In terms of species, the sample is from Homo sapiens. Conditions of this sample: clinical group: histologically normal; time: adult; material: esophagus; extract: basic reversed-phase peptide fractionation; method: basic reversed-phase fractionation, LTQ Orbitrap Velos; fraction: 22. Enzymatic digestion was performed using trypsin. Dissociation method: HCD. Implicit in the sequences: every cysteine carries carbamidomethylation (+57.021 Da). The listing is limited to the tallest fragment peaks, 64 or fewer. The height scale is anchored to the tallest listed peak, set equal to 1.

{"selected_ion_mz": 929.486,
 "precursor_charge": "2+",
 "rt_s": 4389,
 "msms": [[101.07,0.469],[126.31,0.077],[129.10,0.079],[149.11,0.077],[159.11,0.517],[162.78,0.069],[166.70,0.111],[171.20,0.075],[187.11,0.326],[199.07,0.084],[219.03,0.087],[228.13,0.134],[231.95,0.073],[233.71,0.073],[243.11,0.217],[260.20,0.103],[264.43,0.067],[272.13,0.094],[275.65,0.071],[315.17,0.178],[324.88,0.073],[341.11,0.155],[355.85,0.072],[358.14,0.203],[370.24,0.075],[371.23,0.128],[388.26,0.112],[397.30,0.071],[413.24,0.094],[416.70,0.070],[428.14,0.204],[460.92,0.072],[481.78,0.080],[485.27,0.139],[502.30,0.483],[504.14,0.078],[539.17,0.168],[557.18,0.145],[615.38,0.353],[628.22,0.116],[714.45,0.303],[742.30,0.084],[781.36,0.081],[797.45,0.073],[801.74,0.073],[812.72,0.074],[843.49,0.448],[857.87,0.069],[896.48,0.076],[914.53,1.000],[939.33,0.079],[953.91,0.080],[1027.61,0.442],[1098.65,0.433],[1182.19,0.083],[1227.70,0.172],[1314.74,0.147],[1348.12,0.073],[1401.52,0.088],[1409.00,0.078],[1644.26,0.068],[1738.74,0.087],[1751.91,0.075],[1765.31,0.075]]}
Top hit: SVQNDSQ[+0.9840]AIAEVLNQLK
Confidence: almost certain, 99%
Not ruled out: none in contention
Modified residues: deamidation on Q7; Monoisotopic mass: 1856.9480 Da; Intensity explained: 66%; Order taken from the database: S1-V2, N4-D5, L16-K17
Fragment assignments: 101.07 is immonium Q; 129.10 is y1-H2O+; 159.11 is a2+; 187.11 is b2+; 228.13 is internal VQ; 243.11 is internal QN; 260.20 is y2+; 315.17 is b3+; 358.14 is internal QND; 370.24 is y3-H2O+; 371.23 is y3-NH3+; 388.26 is y3+; 413.24 is internal IAEV; 485.27 is y4-NH3+; 502.30 is y4+; 615.38 is y5+; 714.45 is y6+; 742.30 is b7-H2O+; 843.49 is y7+; 914.53 is y8+; 1027.61 is y9+; 1098.65 is y10+; 1227.70 is y11+; 1314.74 is y12+